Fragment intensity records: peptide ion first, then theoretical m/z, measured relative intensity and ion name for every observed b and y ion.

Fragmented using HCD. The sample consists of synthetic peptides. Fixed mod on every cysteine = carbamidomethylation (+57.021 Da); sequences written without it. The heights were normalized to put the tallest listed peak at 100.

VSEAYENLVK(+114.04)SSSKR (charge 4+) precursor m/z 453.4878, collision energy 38
564.31 100 y5
806.45 64 y6
403.73 28 y6 2+
175.12 26 y1
453.26 26 y7 2+
905.52 26 y7
477.28 21 y4
187.11 10 b2
387.19 9 b4
316.15 7 b3
509.80 7 y8 2+
566.83 7 y9 2+
303.21 5 y2
390.25 5 y3
1018.60 5 y8
1132.64 5 y9
282.66 3 y5 2+
631.35 3 y10 2+

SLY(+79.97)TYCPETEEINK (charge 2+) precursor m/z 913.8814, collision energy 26
959.47 100 y8
1119.50 57 y9
444.15 28 b3
1282.56 28 y10
545.20 21 b4
1383.61 21 y11
868.29 12 b6
201.12 6 b2
261.16 6 y2
374.24 5 y3
1626.64 5 y12
503.28 4 y4
813.82 4 y12 2+
632.33 3 y5

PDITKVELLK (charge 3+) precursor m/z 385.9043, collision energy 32
213.09 100 b2
147.11 78 y1
601.39 51 y5
260.20 48 y2
502.32 47 y4
326.17 37 b3
830.53 35 y7
373.28 30 y3
415.77 23 y7 2+
427.22 20 b4
529.83 20 y9 2+
729.49 20 y6
187.14 8 y3 2+
555.31 8 b5
327.69 7 b6 2+
472.31 7 y8 2+
783.42 7 b7
365.25 6 y6 2+
392.22 6 b7 2+
448.76 6 b8 2+
654.38 4 b6
896.51 4 b8
278.16 1 b5 2+
301.20 1 y5 2+

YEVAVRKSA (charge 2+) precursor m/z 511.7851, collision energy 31
730.46 100 y7
293.11 67 b2
631.39 67 y6
859.50 29 y8
365.73 23 y7 2+
560.35 21 y5
430.25 10 y8 2+
461.28 9 y4
392.18 6 b3
467.26 4 b8 2+
177.09 3 y2
316.20 3 y6 2+
846.48 3 b7
305.18 2 y3
463.22 2 b4
718.39 1 b6

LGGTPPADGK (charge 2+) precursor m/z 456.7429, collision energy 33
584.30 100 y6
799.39 26 y9
171.11 22 b2
487.25 22 y5
228.13 14 b3
292.66 14 y6 2+
204.13 10 y2
147.11 9 y1
742.37 9 y8
329.18 6 b4
319.16 5 y3
685.35 4 y7
390.20 1 y4

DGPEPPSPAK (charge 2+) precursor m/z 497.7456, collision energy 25
596.34 100 y6
411.72 59 y8 2+
399.15 19 b4
270.11 8 b3
315.20 7 y3
499.29 7 y5
440.23 6 y9 2+
725.38 5 y7
298.67 4 y6 2+
822.44 3 y8
147.11 2 y1
173.06 2 b2
402.23 2 y4
680.29 2 b7

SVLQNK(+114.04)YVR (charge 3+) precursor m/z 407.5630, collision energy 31
793.43 100 y5
437.25 77 y3
175.12 35 y1
187.11 35 b2
274.19 31 y2
679.39 30 y4
921.49 26 y6
517.79 7 y7 2+
340.20 6 y4 2+
300.19 4 b3
397.22 2 y5 2+

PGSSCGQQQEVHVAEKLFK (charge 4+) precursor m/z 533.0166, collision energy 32
664.37 100 y11 2+
735.44 93 y6
294.18 79 y2
486.29 74 y8 2+
489.18 74 b5
600.34 60 y10 2+
728.40 60 y12 2+
834.51 60 y7
329.15 52 b4
674.26 52 b7
971.57 52 y8
147.11 48 y1
535.82 43 y9 2+
242.11 38 b3
407.27 29 y3
535.36 26 y4
546.20 26 b6
155.08 21 b2
1070.64 19 y9
820.94 17 y14 2+
1199.68 10 y10
600.97 7 y15 3+
802.31 7 b8
368.22 5 y6 2+
417.76 5 y7 2+
1327.74 5 y11

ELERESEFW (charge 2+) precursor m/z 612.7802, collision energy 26
1020.46 100 b8
205.10 83 y1
873.39 70 b7
352.17 48 y2
982.43 11 y7
744.35 6 b6
243.13 4 b2
853.38 4 y6
528.28 3 b4
437.20 2 b7 2+
510.74 2 b8 2+
657.32 2 b5

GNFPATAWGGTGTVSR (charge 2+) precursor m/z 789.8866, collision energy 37
920.46 100 y9
734.38 99 y8
1260.63 64 y13
991.50 59 y10
1092.54 52 y11
172.07 45 b2
1163.58 36 y12
677.36 20 y7
175.12 19 y1
262.15 11 y2
319.14 11 b3
519.29 11 y5
620.34 8 y6
659.31 4 b7
361.22 2 y3
416.19 2 b4

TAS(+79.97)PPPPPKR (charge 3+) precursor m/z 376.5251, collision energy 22
394.74 100 y7 2+
346.22 64 y6 2+
594.37 54 y5
173.09 46 b2
400.27 41 y3
497.32 41 y4
478.24 36 y8 2+
691.42 19 y6
297.69 15 y5 2+
534.20 11 b5
340.09 10 b3
175.12 8 y1
249.16 5 y4 2+
513.76 3 y9 2+

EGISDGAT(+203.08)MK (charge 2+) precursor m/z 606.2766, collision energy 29
912.40 100 y7
187.07 82 b2
710.34 73 y5
825.37 26 y6
300.16 25 b3
147.11 19 y1
278.15 18 y2
387.19 7 b4
630.27 7 b7

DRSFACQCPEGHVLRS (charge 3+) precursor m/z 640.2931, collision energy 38
894.48 100 y8
577.27 90 b5
668.38 59 y6
737.30 42 b6
865.36 37 b7
474.30 26 y4
797.43 25 y7
506.24 23 b4
375.24 19 y3
447.74 18 y8 2+
611.36 17 y5
289.14 12 b5 2+
306.18 12 y5 2+
1054.51 12 y9
369.16 11 b6 2+
1025.39 10 b8
334.70 9 y6 2+
262.15 8 y2
272.14 6 b2
433.18 6 b7 2+
359.17 5 b3
513.20 5 b8 2+
106.05 4 y1
527.76 4 y9 2+
399.22 3 y7 2+
1182.57 2 y10
1251.49 2 b10
1308.51 2 b11
723.29 1 b12 2+

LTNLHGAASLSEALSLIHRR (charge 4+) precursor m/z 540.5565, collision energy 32
591.34 100 y10 2+
682.71 98 y19 3+
790.95 82 y15 2+
573.32 74 y16 3+
859.48 49 y16 2+
483.30 43 y8 2+
547.83 35 y9 2+
649.03 32 y18 3+
215.14 27 b2
726.92 24 y13 2+
691.40 20 y12 2+
647.88 19 y11 2+
865.45 19 b9
762.44 18 y14 2+
447.79 15 y7 2+
175.12 14 y1
733.39 12 b15 2+
778.42 12 b8
611.01 10 y17 3+
636.35 6 b6